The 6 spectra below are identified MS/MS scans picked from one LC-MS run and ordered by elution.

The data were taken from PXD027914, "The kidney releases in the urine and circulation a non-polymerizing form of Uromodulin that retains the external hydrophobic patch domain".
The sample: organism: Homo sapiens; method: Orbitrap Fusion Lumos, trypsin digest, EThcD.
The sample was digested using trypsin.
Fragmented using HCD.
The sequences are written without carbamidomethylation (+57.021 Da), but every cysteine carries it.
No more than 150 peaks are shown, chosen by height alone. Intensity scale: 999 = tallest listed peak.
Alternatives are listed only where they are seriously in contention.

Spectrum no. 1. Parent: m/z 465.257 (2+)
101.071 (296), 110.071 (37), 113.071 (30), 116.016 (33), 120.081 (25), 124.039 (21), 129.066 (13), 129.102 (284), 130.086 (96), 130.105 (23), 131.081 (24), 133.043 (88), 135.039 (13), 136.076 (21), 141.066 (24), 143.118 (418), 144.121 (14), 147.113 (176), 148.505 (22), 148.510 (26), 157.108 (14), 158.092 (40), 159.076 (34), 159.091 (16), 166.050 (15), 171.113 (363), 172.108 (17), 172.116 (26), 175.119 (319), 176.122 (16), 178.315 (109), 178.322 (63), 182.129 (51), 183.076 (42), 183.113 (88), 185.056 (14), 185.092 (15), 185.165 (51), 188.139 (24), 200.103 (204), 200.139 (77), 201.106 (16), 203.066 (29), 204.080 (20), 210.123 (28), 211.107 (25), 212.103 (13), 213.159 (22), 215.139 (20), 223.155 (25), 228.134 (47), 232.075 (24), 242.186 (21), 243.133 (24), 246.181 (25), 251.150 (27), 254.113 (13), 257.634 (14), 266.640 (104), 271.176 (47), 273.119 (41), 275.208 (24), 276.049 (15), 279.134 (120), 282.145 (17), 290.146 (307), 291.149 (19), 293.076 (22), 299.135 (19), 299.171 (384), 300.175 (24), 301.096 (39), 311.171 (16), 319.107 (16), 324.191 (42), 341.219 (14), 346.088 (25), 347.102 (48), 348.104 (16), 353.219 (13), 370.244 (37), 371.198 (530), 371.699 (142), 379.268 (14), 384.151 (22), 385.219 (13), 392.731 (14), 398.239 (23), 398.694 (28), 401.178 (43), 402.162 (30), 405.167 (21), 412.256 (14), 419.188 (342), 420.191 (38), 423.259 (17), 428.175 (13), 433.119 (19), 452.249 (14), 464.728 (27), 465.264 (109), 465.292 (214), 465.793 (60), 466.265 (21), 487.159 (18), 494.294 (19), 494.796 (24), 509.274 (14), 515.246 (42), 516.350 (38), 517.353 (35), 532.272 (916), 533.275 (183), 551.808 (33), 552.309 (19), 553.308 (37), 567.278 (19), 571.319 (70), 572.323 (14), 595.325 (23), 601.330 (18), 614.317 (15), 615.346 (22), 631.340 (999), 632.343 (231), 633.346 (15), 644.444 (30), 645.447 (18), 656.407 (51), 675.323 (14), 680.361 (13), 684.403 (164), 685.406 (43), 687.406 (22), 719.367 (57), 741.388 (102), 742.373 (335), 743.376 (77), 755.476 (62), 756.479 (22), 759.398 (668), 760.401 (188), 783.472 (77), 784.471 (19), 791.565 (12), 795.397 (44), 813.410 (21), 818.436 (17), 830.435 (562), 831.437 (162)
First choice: VAQVLEDR
Reliability: firm
PTMs: none
Intensity explained: 70%
Backbone bonds with an ion: 7 of 7
Explained peaks: 175.119 y_1+; 290.146 y_2+; 419.188 y_3+; 532.272 y_4+; 266.640 y_4++; 631.340 y_5+; 759.398 y_6+; 830.435 y_7+; 171.113 b_2+; 299.171 b_3+; 398.239 b_4+; 157.108 y_1-H2O+; 158.092 y_1-NH3+; 273.119 y_2-NH3+; 401.178 y_3-H2O+; 402.162 y_3-NH3+; 515.246 y_4-NH3+; 257.634 y_4-H2O++; 614.317 y_5-NH3+; 741.388 y_6-H2O+; 742.373 y_6-NH3+; 371.198 y_6-H2O++; 813.410 y_7-NH3+; 282.145 b_3-NH3+; 494.294 b_5-NH3+; 143.118 a_2+; 271.176 a_3+; 370.244 a_4+; 172.108 AQ-CO internal; 185.165 VL-CO internal; 200.103 AQ internal; 200.139 QV-CO internal; 213.159 VL internal; 215.139 LE-CO internal; 228.134 QV internal; 243.133 LE internal; 341.219 QVL internal; 412.256 AQVL internal; 101.071 immonium Q; 144.121 a_2+ 13C; 172.116 b_2+ 13C; 176.122 y_1+ 13C; 201.106 AQ internal 13C; 291.149 y_2+ 13C; 300.175 b_3+ 13C; 371.699 y_6-H2O++ 13C; 420.191 y_3+ 13C; 533.275 y_4+ 13C; 632.343 y_5+ 13C; 633.346 y_5+ 13C2; 743.376 y_6-NH3+ 13C; 760.401 y_6+ 13C; 831.437 y_7+ 13C

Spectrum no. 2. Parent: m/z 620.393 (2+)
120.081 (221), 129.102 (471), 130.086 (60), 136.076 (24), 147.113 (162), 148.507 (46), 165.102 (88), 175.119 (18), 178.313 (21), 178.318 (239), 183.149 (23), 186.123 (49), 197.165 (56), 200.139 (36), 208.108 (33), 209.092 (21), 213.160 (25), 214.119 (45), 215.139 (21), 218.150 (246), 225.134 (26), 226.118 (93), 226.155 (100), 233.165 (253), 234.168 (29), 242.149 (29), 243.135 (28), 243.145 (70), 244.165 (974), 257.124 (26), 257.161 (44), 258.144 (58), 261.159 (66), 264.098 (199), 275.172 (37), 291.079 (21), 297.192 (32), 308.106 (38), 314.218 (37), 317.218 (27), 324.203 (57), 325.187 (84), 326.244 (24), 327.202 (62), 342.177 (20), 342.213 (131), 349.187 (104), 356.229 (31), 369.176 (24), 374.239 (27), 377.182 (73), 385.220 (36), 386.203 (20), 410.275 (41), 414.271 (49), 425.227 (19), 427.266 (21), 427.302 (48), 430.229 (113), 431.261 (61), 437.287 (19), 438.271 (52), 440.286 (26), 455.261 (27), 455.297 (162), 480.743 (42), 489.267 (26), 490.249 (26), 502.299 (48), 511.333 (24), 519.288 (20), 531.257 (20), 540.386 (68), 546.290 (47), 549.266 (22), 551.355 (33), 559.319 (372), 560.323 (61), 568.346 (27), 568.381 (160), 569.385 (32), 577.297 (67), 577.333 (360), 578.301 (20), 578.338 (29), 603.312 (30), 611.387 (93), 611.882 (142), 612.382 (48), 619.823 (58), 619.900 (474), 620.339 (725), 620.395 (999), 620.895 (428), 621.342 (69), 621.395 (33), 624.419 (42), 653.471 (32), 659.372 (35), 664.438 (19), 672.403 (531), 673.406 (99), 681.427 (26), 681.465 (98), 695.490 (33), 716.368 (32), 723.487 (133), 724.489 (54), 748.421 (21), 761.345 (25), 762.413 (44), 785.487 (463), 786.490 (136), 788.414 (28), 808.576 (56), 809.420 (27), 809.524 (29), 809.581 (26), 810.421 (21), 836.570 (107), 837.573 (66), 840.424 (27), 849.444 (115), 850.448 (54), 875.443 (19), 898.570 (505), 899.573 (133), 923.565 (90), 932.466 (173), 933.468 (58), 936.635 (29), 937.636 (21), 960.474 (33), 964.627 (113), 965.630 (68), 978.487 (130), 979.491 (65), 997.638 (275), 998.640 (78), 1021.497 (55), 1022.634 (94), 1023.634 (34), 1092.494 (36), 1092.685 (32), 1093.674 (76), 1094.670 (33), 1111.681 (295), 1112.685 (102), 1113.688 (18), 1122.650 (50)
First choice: KNVLIIGAGGVAK
Reliability: firm
PTMs: none
Intensity explained: 52%
Backbone bonds with an ion: 12 of 12
Explained peaks: 147.113 y_1+; 218.150 y_2+; 317.218 y_3+; 374.239 y_4+; 431.261 y_5+; 502.299 y_6+; 559.319 y_7+; 672.403 y_8+; 785.487 y_9+; 898.570 y_10+; 997.638 y_11+; 1111.681 y_12+; 243.145 b_2+; 342.213 b_3+; 455.297 b_4+; 568.381 b_5+; 681.465 b_6+; 809.524 b_8+; 923.565 b_10+; 1022.634 b_11+; 1093.674 b_12+; 129.102 y_1-H2O+; 130.086 y_1-NH3+; 200.139 y_2-H2O+; 356.229 y_4-H2O+; 225.134 b_2-H2O+; 226.118 b_2-NH3+; 324.203 b_3-H2O+; 325.187 b_3-NH3+; 437.287 b_4-H2O+; 438.271 b_4-NH3+; 551.355 b_5-NH3+; 664.438 b_6-NH3+; 314.218 a_3+; 427.302 a_4+; 540.386 a_5+; 653.471 a_6+; 611.387 precursor-H2O++; 611.882 precursor-NH3++; 620.395 precursor++; 186.123 NV-CO internal; 213.160 VL internal; 214.119 NV internal; 242.149 IGA internal; 326.244 VLI internal; 327.202 NVL internal; 440.286 NVLI internal; 560.323 y_7+ 13C; 569.385 b_5+ 13C; 612.382 precursor-NH3++ 13C; 620.895 precursor++ 13C; 621.395 precursor++ 13C2; 673.406 y_8+ 13C; 786.490 y_9+ 13C; 899.573 y_10+ 13C; 998.640 y_11+ 13C; 1023.634 b_11+ 13C; 1094.670 b_12+ 13C; 1112.685 y_12+ 13C; 1113.688 y_12+ 13C2

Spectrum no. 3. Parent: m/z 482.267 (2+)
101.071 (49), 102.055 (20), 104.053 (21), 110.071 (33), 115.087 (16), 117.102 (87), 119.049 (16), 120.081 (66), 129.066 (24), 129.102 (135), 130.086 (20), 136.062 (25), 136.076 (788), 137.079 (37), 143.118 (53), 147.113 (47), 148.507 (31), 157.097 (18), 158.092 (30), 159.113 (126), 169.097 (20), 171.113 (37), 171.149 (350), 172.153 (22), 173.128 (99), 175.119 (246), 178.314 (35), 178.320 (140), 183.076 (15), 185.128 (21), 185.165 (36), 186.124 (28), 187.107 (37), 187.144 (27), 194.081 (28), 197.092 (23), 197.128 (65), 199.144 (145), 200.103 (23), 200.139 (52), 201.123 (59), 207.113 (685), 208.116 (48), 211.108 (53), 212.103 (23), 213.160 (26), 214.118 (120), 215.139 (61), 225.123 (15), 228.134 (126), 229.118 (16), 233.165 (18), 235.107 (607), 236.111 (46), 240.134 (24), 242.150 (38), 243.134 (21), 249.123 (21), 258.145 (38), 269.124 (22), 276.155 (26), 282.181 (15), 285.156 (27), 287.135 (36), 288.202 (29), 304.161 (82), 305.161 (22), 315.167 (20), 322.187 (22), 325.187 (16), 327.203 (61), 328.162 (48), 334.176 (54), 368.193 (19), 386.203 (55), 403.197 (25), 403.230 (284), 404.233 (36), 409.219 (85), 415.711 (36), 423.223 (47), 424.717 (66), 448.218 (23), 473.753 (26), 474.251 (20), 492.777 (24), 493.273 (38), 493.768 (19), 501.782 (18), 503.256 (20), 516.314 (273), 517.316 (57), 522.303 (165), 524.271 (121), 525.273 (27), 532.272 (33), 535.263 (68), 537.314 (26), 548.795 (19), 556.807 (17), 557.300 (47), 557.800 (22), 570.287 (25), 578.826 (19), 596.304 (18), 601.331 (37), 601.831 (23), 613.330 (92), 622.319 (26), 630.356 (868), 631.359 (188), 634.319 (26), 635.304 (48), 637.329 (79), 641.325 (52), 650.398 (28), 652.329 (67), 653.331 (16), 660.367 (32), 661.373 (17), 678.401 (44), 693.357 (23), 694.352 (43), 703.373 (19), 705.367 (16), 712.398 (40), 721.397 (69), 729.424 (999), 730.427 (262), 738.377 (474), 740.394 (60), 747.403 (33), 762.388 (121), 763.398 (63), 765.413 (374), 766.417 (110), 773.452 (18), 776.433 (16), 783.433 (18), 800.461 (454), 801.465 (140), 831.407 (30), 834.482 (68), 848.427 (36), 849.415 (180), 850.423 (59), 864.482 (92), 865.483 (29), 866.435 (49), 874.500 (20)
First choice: YAVNIVER
Reliability: firm
PTMs: none
Intensity explained: 56%
Backbone bonds with an ion: 7 of 7
Explained peaks: 175.119 y_1+; 304.161 y_2+; 403.230 y_3+; 516.314 y_4+; 630.356 y_5+; 729.424 y_6+; 800.461 y_7+; 235.107 b_2+; 334.176 b_3+; 448.218 b_4+; 660.367 b_6+; 158.092 y_1-NH3+; 287.135 y_2-NH3+; 386.203 y_3-NH3+; 613.330 y_5-NH3+; 712.398 y_6-NH3+; 783.433 y_7-NH3+; 207.113 a_2+; 473.753 precursor-NH3++; 143.118 AV-CO internal; 171.113 AV internal; 185.165 IV-CO internal; 186.124 VN-CO internal; 200.139 NI-CO internal; 211.108 VE-H2O internal; 213.160 IV internal; 214.118 VN internal; 228.134 NI internal; 229.118 VE internal; 285.156 AVN internal; 327.203 VNI internal; 102.055 immonium E; 136.076 immonium Y; 137.079 immonium Y 13C; 208.116 a_2+ 13C; 236.111 b_2+ 13C; 404.233 y_3+ 13C; 474.251 precursor-NH3++ 13C; 517.316 y_4+ 13C; 631.359 y_5+ 13C; 661.373 b_6+ 13C; 730.427 y_6+ 13C; 801.465 y_7+ 13C
Likely also present: LSGGISSWR (2+), giving 201.123 b_2+; 258.145 b_3+; 315.167 b_4+; 535.263 y_4+; 705.367 y_6+; 762.388 y_7+; 849.415 y_8+

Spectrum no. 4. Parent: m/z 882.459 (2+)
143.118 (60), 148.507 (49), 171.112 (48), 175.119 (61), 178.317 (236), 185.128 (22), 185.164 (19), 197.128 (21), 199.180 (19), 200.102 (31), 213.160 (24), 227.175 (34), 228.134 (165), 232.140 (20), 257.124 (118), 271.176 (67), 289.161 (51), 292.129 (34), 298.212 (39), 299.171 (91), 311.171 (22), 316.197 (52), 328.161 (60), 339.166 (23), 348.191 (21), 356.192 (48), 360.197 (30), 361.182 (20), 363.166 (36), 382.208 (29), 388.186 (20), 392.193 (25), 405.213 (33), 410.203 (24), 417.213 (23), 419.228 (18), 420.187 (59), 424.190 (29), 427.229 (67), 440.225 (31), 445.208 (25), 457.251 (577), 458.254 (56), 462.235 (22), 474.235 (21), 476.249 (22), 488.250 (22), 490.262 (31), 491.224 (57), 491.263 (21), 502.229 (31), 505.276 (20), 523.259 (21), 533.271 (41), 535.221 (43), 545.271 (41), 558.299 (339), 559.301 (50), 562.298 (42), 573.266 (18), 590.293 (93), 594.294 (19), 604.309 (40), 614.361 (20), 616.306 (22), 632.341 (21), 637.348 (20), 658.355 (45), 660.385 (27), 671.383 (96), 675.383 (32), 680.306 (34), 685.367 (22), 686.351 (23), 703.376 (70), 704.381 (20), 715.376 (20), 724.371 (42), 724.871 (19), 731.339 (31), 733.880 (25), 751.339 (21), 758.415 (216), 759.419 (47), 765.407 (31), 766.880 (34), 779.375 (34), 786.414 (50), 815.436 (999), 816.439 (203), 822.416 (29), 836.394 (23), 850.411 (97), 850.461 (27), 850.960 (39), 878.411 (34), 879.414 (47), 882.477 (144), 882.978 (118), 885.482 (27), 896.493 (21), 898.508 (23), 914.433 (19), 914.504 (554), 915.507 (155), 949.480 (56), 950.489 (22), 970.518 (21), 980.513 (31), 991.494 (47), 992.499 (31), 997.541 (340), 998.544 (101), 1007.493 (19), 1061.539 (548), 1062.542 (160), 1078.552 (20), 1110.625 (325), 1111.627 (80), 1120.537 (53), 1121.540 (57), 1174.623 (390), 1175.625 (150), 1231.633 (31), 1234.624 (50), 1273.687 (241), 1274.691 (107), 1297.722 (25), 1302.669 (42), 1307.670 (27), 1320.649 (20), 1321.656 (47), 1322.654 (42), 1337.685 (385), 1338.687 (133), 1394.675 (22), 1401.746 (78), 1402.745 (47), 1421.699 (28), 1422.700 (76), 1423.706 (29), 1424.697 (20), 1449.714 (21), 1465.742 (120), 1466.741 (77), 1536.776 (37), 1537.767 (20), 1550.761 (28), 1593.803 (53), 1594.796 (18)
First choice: AVGAQYLM[Oxidation]VGSITPAGGR
Reliability: firm
PTMs: oxidation on M8
Intensity explained: 76%
Backbone bonds with an ion: 16 of 17
Explained peaks: 175.119 y_1+; 232.140 y_2+; 289.161 y_3+; 360.197 y_4+; 457.251 y_5+; 558.299 y_6+; 671.383 y_7+; 758.415 y_8+; 815.436 y_9+; 914.504 y_10+; 1061.539 y_11+; 1174.623 y_12+; 1337.685 y_13+; 1465.742 y_14+; 1536.776 y_15+; 1593.803 y_16+; 171.112 b_2+; 228.134 b_3+; 299.171 b_4+; 427.229 b_5+; 590.293 b_6+; 703.376 b_7+; 850.411 b_8+; 949.480 b_9+; 1307.670 b_13+; 440.225 y_5-NH3+; 896.493 y_10-H2O+; 997.541 y_11-CH4SO+; 1110.625 y_12-CH4SO+; 1273.687 y_13-CH4SO+; 1320.649 y_13-NH3+; 1401.746 y_14-CH4SO+; 724.371 y_14-H2O++; 410.203 b_5-NH3+; 573.266 b_6-NH3+; 685.367 b_7-H2O+; 686.351 b_7-NH3+; 786.414 b_8-CH4SO+; 885.482 b_9-CH4SO+; 143.118 a_2+; 271.176 a_4+; 562.298 a_6+; 675.383 a_7+; 822.416 a_8+; 850.461 precursor-CH4SO++; 200.102 AQ internal; 257.124 GAQ internal; 292.129 QY internal; 356.192 VGAQ internal; 363.166 AQY internal; 405.213 QYL internal; 417.213 LM[Oxidation]VG internal; 420.187 GAQY internal; 424.190 YLM[Oxidation] internal; 476.249 AQYL internal; 523.259 YLM[Oxidation]V internal; 458.254 y_5+ 13C; 559.301 y_6+ 13C; 704.381 b_7+ 13C; 724.871 y_14-H2O++ 13C; 759.419 y_8+ 13C; 816.439 y_9+ 13C; 850.960 precursor-CH4SO++ 13C; 915.507 y_10+ 13C; 950.489 b_9+ 13C; 998.544 y_11-CH4SO+ 13C; 1062.542 y_11+ 13C; 1111.627 y_12-CH4SO+ 13C; 1175.625 y_12+ 13C; 1274.691 y_13-CH4SO+ 13C; 1338.687 y_13+ 13C; 1402.745 y_14-CH4SO+ 13C; 1466.741 y_14+ 13C; 1537.767 y_15+ 13C; 1594.796 y_16+ 13C

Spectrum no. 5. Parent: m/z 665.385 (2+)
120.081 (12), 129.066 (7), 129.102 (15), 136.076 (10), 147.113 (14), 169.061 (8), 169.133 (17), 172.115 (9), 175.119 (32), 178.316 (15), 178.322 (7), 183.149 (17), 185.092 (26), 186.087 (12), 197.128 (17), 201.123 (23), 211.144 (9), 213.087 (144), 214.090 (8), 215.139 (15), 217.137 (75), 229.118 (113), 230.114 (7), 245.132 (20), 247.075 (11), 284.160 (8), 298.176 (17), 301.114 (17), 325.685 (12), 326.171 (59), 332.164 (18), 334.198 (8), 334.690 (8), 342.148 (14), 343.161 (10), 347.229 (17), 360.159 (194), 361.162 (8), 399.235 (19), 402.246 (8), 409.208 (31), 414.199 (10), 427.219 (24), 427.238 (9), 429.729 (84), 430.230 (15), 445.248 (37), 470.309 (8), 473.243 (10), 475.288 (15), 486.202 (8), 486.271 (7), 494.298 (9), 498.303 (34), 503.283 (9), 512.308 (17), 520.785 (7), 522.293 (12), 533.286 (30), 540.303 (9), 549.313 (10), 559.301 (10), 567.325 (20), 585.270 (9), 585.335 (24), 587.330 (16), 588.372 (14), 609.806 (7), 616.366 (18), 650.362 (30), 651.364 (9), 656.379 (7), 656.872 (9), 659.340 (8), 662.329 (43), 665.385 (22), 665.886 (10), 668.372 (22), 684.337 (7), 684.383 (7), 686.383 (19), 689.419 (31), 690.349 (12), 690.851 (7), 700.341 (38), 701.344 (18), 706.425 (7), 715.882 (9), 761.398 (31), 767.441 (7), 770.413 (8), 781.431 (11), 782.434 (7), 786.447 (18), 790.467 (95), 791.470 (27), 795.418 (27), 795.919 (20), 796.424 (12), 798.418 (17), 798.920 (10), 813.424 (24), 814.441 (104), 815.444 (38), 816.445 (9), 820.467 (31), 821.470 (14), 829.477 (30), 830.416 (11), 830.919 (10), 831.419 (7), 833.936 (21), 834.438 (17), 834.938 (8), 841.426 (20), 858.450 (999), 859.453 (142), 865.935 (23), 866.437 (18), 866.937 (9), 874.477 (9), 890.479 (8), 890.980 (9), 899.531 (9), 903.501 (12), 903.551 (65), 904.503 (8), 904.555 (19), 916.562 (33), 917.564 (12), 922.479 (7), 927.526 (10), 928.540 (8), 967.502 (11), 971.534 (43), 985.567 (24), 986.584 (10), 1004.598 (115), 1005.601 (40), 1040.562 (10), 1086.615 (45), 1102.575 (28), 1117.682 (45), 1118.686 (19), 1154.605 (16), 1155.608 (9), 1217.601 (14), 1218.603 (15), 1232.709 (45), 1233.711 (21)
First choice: PDITLTTLQSLK
Reliability: firm
PTMs: none
Intensity explained: 23%
Backbone bonds with an ion: 10 of 11
Explained peaks: 147.113 y_1+; 347.229 y_3+; 475.288 y_4+; 588.372 y_5+; 689.419 y_6+; 790.467 y_7+; 903.551 y_8+; 1004.598 y_9+; 1117.682 y_10+; 1232.709 y_11+; 213.087 b_2+; 326.171 b_3+; 427.219 b_4+; 540.303 b_5+; 129.102 y_1-H2O+; 986.584 y_9-H2O+; 409.208 b_4-H2O+; 522.293 b_5-H2O+; 185.092 a_2+; 298.176 a_3+; 512.308 a_5+; 656.379 precursor-H2O++; 656.872 precursor-NH3++; 665.385 precursor++; 430.230 TLQS internal; 214.090 b_2+ 13C; 665.886 precursor++ 13C; 791.470 y_7+ 13C; 904.555 y_8+ 13C; 1005.601 y_9+ 13C; 1118.686 y_10+ 13C; 1233.711 y_11+ 13C
Likely also present: REIVSTQIANDLVNHM[Oxidation]GITFVQR (4+), giving 175.119 y_1+; 399.235 b_3+; 402.246 y_3+; 498.303 b_4+; 549.313 y_4+; 585.335 b_5+; 650.362 y_5+; 686.383 b_6+; 814.441 b_7+; 820.467 y_7+; 927.526 b_8+; 967.502 y_8+; 1218.603 y_10+

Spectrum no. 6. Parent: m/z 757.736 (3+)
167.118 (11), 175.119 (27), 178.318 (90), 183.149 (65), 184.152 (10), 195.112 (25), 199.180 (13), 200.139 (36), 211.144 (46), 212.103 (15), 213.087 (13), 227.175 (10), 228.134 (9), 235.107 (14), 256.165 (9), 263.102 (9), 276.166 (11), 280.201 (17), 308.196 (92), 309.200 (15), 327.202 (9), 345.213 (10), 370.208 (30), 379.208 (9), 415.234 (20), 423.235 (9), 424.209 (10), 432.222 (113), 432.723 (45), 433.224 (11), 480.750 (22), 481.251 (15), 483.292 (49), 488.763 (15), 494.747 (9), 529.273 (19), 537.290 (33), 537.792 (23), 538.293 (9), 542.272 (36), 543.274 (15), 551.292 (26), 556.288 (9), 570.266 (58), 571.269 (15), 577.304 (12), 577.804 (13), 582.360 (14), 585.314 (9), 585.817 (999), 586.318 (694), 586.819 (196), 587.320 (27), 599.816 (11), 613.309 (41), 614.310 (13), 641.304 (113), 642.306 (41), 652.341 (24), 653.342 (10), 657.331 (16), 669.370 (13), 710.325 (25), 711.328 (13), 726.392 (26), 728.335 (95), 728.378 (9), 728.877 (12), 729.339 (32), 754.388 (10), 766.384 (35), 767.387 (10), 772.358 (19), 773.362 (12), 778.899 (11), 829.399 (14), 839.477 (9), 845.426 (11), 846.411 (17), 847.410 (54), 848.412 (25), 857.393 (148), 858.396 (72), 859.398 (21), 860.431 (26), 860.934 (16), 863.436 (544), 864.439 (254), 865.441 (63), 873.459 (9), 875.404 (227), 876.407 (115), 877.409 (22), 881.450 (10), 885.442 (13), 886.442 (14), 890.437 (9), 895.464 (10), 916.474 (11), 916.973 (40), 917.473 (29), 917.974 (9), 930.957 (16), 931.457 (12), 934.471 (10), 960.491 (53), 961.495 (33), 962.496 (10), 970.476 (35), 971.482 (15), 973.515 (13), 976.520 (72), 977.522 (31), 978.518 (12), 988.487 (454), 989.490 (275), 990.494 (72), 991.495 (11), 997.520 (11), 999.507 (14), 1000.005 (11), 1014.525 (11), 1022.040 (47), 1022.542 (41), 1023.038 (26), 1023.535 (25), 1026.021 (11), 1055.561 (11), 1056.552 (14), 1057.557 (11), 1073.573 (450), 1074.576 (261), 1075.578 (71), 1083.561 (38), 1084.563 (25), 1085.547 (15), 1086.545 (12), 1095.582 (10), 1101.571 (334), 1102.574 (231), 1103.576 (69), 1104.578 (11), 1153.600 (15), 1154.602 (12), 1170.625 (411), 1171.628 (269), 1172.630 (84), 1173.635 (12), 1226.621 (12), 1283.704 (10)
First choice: DFLGHASFILPPLPNTQFTR
Reliability: firm
PTMs: none
Intensity explained: 89%
Backbone bonds with an ion: 16 of 19
Explained peaks: 175.119 y_1+; 276.166 y_2+; 423.235 y_3+; 551.292 y_4+; 652.341 y_5+; 766.384 y_6+; 863.436 y_7+; 432.222 y_7++; 976.520 y_8+; 488.763 y_8++; 1073.573 y_9+; 537.290 y_9++; 1170.625 y_10+; 585.817 y_10++; 1283.704 y_11+; 263.102 b_2+; 570.266 b_5+; 641.304 b_6+; 728.335 b_7+; 875.404 b_8+; 988.487 b_9+; 494.747 b_9++; 1101.571 b_10+; 599.816 b_11++; 845.426 y_7-H2O+; 846.411 y_7-NH3+; 1055.561 y_9-H2O+; 1056.552 y_9-NH3+; 1153.600 y_10-NH3+; 577.304 y_10-NH3++; 710.325 b_7-H2O+; 857.393 b_8-H2O+; 970.476 b_9-H2O+; 1083.561 b_10-H2O+; 916.474 b_17-NH3++; 235.107 a_2+; 542.272 a_5+; 613.309 a_6+; 847.410 a_8+; 960.491 a_9+; 167.118 PP-CO internal; 183.149 LP-CO internal; 195.112 PP internal; 199.180 IL-CO internal; 211.144 LP internal; 212.103 PN internal; 227.175 IL internal; 308.196 LPP internal; 379.208 LGHA internal; 184.152 LP-CO internal 13C; 309.200 LPP internal 13C; 432.723 y_7++ 13C; 433.224 y_7++ 13C2; 537.792 y_9++ 13C; 538.293 y_9++ 13C2; 543.274 a_5+ 13C; 571.269 b_5+ 13C; 577.804 y_10-NH3++ 13C; 586.318 y_10++ 13C; 586.819 y_10++ 13C2; 587.320 y_10++ 13C3; 614.310 a_6+ 13C; 642.306 b_6+ 13C; 653.342 y_5+ 13C; 711.328 b_7-H2O+ 13C; 729.339 b_7+ 13C; 767.387 y_6+ 13C; 848.412 a_8+ 13C; 858.396 b_8-H2O+ 13C; 859.398 b_8-H2O+ 13C2; 864.439 y_7+ 13C; 865.441 y_7+ 13C2; 876.407 b_8+ 13C; 877.409 b_8+ 13C2; 961.495 a_9+ 13C; 962.496 a_9+ 13C2; 971.482 b_9-H2O+ 13C; 977.522 y_8+ 13C; 978.518 y_8+ 13C2; 989.490 b_9+ 13C; 990.494 b_9+ 13C2; 991.495 b_9+ 13C3; 1057.557 y_9-NH3+ 13C; 1074.576 y_9+ 13C; 1075.578 y_9+ 13C2; 1084.563 b_10-H2O+ 13C; 1102.574 b_10+ 13C; 1103.576 b_10+ 13C2; 1104.578 b_10+ 13C3; 1154.602 y_10-NH3+ 13C; 1171.628 y_10+ 13C; 1172.630 y_10+ 13C2; 1173.635 y_10+ 13C3